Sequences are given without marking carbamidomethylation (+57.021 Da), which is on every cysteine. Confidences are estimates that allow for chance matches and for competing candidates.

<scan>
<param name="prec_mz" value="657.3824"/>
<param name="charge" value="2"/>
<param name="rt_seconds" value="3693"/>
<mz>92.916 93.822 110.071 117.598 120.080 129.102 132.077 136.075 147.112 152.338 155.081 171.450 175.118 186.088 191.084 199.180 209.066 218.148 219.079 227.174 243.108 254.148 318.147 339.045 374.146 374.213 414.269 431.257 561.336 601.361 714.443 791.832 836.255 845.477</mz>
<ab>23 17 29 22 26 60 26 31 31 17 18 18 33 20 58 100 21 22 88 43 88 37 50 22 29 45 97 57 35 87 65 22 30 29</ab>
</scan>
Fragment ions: 129.10 = y1-H2O, 147.11 = y1, 199.18 = a2, 227.17 = b2, 374.15 = int(NQM), 431.26 = y4, 601.36 = y6, 714.44 = y7, 845.48 = y8
Best candidate: ILNQMIGLGQVK (confidence 99%)
Chemical formula: C58H104N16O16S
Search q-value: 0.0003
Source protein: Putative transcription regulator with HTH domain (NITMOv2_4357, A0A0K2GIE3)
Neutral mass: 1312.750 Da
Order not shown by the fragments: N3-Q4, G7-L8, G9-V11

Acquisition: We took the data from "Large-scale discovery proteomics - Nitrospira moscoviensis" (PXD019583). The sample was taken from Nitrospira moscoviensis. Sample details: run type: fraction series; strain: M-1; genome: NZ_CP011801.1; material: cells; medium: NOB mineral salts medium with nitrite; setting: membrane bioreactor, steady state; extract: soluble protein fraction, high pH reversed-phase fractionated; fraction: high pH fraction 7. Digest: trypsin. Analysis was carried out on Q Exactive.